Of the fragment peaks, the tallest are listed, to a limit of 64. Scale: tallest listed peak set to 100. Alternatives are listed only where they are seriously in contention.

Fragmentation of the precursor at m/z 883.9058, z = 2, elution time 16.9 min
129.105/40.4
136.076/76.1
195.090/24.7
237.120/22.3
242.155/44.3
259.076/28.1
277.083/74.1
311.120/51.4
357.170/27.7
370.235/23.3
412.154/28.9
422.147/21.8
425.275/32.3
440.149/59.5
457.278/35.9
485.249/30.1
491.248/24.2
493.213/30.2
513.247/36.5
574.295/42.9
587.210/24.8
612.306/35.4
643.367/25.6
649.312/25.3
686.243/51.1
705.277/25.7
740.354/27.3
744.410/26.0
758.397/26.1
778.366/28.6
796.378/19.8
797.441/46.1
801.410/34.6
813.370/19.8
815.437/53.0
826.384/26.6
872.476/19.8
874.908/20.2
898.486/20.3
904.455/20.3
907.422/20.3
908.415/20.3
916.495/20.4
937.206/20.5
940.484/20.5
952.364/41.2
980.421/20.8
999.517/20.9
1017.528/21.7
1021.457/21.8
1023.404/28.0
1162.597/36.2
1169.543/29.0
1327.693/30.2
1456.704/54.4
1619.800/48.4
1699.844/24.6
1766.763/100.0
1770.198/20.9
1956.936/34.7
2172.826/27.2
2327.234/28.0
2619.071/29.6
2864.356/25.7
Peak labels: immonium Y = 136.08, b2 = 242.16, y2 = 311.12, internal TYM(+15.99) = 412.15, internal YM(+15.99)E = 440.15, b4 = 457.28, y4 = 587.21, b5 = 643.37, b6 = 744.41, b7-H2O = 797.44, b7 = 815.44, prec-H2O++ = 874.91, b8-H2O = 898.49, b8 = 916.50, y7 = 952.36, b9-H2O = 999.52, b9 = 1017.53, y8 = 1023.40, b10-H2O = 1162.60, b12 = 1456.70
Putative peptide: IQKSWTATTYM(+15.99)EYE 0.99
Mass error: +5.7 ppm
Intensity explained: 35%
Source protein: Dipeptidyl peptidase 1 (CTSC, P53634)
Organism: Homo sapiens
Measured neutral mass: 1765.797 Da
Order not shown by the fragments: I1-Q2, K3-S4, M11-E12, Y13-E14

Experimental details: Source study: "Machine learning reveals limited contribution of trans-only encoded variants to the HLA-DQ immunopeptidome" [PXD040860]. Sample: Homo sapiens. Recorded for this sample: run type: fraction series; strain: IHW09084; material: HLA-homozygous B lymphoblastoid cells; medium: RPMI with 15% fetal bovine serum and sodium pyruvate; extract: HLA-DQ-bound peptides (SPVL3 antibody affinity eluate); fraction: RP-HPLC fraction 22. The spectra come from peptides that were not subjected to protease digestion. Instrument of acquisition: TripleTOF 5600.